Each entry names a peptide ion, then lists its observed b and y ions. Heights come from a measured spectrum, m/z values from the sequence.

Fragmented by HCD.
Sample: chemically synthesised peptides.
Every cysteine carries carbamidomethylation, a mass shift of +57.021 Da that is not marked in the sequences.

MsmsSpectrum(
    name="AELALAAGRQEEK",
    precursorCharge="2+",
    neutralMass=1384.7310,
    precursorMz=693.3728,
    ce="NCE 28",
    masses=[147.113, 201.087, 276.155, 314.171, 385.208, 405.198, 444.730, 498.292, 501.272, 533.257, 536.791, 569.329, 593.333, 620.320, 640.366, 657.854, 689.358, 746.379, 817.416, 853.489, 888.453, 981.548, 1001.537, 1072.575, 1110.590, 1185.659, 1239.633],
    heights=[18, 43, 26, 60, 60, 3, 4, 18, 21, 3, 34, 13, 64, 2, 5, 11, 7, 39, 58, 4, 100, 5, 53, 33, 28, 10, 20],
    annotation=["y1", "b2", "y2", "b3", "b4", "y3", "y8^2+", "b5", "y9^2+", "y4", "y10^2+", "b6", "y11^2+", "b12^2+", "b7", "y12^2+", "y5", "y6", "y7", "b9", "y8", "b10", "y9", "y10", "b11", "y11", "b12"]
)

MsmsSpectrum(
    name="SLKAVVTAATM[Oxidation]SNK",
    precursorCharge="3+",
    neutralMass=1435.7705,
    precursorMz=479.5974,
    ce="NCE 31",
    masses=[147.113, 201.123, 261.156, 298.639, 299.700, 329.218, 334.158, 348.188, 350.224, 369.676, 385.742, 400.255, 420.200, 495.223, 499.324, 596.271, 598.392, 618.834, 667.308, 699.440, 738.345, 770.477, 839.393],
    heights=[15, 18, 11, 15, 2, 2, 7, 28, 12, 4, 4, 27, 5, 34, 100, 83, 67, 4, 99, 27, 49, 19, 25],
    annotation=["y1", "b2", "y2", "y5^2+", "b6^2+", "b3", "y6^2+", "y3", "b7^2+", "y7^2+", "b8^2+", "b4", "y8^2+", "y4", "b5", "y5", "b6", "y12^2+", "y6", "b7", "y7", "b8", "y8"]
)

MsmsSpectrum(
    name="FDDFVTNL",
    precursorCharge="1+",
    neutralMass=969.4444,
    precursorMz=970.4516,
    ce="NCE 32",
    masses=[246.145, 263.103, 347.193, 378.130, 525.198, 624.266, 725.314],
    heights=[6, 25, 4, 100, 17, 4, 2],
    annotation=["y2", "b2", "y3", "b3", "b4", "b5", "b6"]
)

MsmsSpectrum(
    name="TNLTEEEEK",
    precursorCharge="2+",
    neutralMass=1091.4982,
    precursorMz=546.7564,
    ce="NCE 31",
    masses=[147.113, 216.098, 276.155, 329.182, 405.198, 430.230, 439.211, 496.233, 534.241, 559.272, 663.283, 764.331, 877.415, 991.458],
    heights=[26, 100, 17, 14, 8, 2, 3, 3, 16, 3, 51, 96, 79, 9],
    annotation=["y1", "b2", "y2", "b3", "y3", "b4", "y7^2+", "y8^2+", "y4", "b5", "y5", "y6", "y7", "y8"]
)

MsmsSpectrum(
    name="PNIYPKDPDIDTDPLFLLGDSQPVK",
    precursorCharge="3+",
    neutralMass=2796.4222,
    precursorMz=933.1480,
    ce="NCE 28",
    masses=[147.113, 212.103, 246.181, 325.187, 343.234, 471.293, 488.250, 520.756, 558.325, 577.298, 585.303, 634.812, 657.377, 673.352, 685.335, 713.398, 730.373, 742.849, 791.375, 828.425, 843.457, 847.917, 921.451, 925.478, 956.541, 977.993, 985.509, 1034.536, 1040.505, 1103.609, 1153.589, 1155.597, 1216.694, 1237.129, 1268.616, 1313.746, 1369.663, 1428.773, 1484.690, 1529.821, 1644.848, 1694.827],
    heights=[11, 50, 3, 54, 55, 15, 35, 6, 27, 4, 3, 8, 19, 14, 5, 4, 100, 36, 13, 18, 76, 14, 15, 2, 54, 4, 1, 2, 8, 48, 7, 6, 9, 2, 8, 33, 5, 6, 31, 2, 2, 1],
    annotation=["y1", "b2", "y2", "b3", "y3", "y4", "b4", "b9^2+", "y5", "b10^2+", "b5", "b11^2+", "y12^2+", "y6", "b12^2+", "b6", "y7", "b13^2+", "b14^2+", "b7", "y8", "b15^2+", "b16^2+", "b8", "y9", "b17^2+", "y18^2+", "b18^2+", "b9", "y10", "b10", "y21^2+", "y11", "y22^2+", "b11", "y12", "b12", "y13", "b13", "y14", "y15", "b15"]
)

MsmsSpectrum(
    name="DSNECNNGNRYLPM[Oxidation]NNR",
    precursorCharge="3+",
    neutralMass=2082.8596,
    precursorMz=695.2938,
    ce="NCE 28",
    masses=[175.119, 203.066, 317.109, 324.150, 380.692, 403.205, 446.152, 540.274, 550.240, 581.221, 597.296, 606.182, 625.807, 647.293, 662.752, 682.828, 719.294, 739.849, 760.377, 819.865, 884.386, 923.440, 941.408, 1324.497, 1437.581],
    heights=[2, 12, 6, 26, 3, 1, 13, 3, 3, 6, 5, 1, 24, 100, 6, 23, 3, 47, 8, 89, 53, 5, 32, 3, 1],
    annotation=["y1", "b2", "b3", "y5^2+", "y6^2+", "y3", "b4", "y8^2+", "y4", "b10^2+", "y9^2+", "b5", "y10^2+", "y5", "b11^2+", "y11^2+", "b12^2+", "y12^2+", "y6", "y13^2+", "y14^2+", "y7", "y15^2+", "b11", "b12"]
)

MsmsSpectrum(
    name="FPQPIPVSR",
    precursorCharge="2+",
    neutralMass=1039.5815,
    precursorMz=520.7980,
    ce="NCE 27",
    masses=[175.119, 229.640, 245.128, 262.151, 334.708, 373.187, 398.737, 447.264, 458.272, 571.356, 583.324, 668.409, 779.445, 796.468, 893.520],
    heights=[2, 6, 14, 3, 2, 17, 5, 50, 23, 3, 3, 100, 6, 19, 2],
    annotation=["y1", "y4^2+", "b2", "y2", "y6^2+", "b3", "y7^2+", "y8^2+", "y4", "y5", "b5", "y6", "b7", "y7", "y8"]
)

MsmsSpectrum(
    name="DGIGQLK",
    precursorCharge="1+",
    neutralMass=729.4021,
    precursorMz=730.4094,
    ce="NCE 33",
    masses=[147.113, 260.197, 286.140, 343.161, 388.255, 445.277, 471.220, 558.361, 584.304, 615.382],
    heights=[21, 64, 69, 36, 17, 100, 57, 20, 29, 78],
    annotation=["y1", "y2", "b3", "b4", "y3", "y4", "b5", "y5", "b6", "y6"]
)